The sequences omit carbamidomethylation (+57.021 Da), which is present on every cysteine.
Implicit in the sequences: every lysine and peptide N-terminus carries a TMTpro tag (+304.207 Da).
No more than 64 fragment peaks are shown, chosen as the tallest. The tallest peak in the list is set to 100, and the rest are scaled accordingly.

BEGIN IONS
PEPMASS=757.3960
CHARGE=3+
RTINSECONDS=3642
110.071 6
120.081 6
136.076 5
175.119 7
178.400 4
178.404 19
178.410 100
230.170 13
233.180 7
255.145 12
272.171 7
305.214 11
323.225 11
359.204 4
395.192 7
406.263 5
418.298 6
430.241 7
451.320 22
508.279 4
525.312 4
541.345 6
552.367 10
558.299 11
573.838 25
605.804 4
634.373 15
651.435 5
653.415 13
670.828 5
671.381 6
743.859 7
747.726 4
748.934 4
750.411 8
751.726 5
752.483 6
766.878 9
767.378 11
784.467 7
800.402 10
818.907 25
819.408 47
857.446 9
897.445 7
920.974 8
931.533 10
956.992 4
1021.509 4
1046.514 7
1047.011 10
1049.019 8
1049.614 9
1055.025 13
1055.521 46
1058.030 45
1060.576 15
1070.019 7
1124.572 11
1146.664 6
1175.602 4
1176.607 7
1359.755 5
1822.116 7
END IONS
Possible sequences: {"TLDSW[Dioxidation]RDEFLIQASPR": 0.85}
PTMs: dioxidation on W5
Formula: C94[13C]7H157N25[15N]2O32
Calculated monoisotopic mass: 2269.1664 Da
Error: -0.1 ppm
Explained intensity: 34%
Bonds covered: 12 of 15
Protein match: Ras-related protein Rab-7a (RAB7A, P51149)
Measured neutral mass: 2269.166 Da
Fragment matches: y1 +R (175.119); y2 +P (272.171); y3 +S (359.204); y4 +A (430.241); y5 +Q (558.299); y6 +I (671.381); y7 +L (784.467); y8 +F (931.533); y9 +E (1060.576); y10 +D (1175.602); y13++ +SW[Dioxidation]R (818.907); b1 +T (406.263); b3 +LD (634.373); b7++ (605.804); b9++ +EF (743.859); b10++ +L (800.402); b12++ +IQ (920.974); y2-NH3 (255.145); y12-NH3++ (766.878); precursor-NH3+++ (751.726); immonium F (120.081); tag ion (305.214); y12-NH3++ isotope (767.378); y13++ isotope (819.408)

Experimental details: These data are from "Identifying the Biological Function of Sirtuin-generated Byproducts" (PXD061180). The specimen is from Homo sapiens. The sample: strain: HCT116; material: cell lysate; extract: soluble fraction after 48-58 °C heat gradient; multiplexed treatments: water control, O-acetyl-ADP-ribose, ADP-ribose, nicotinamide, NAD, AMP (1 mM each). The digest was prepared with trypsin. Instrument and fragmentation method: Orbitrap Fusion Lumos, HCD.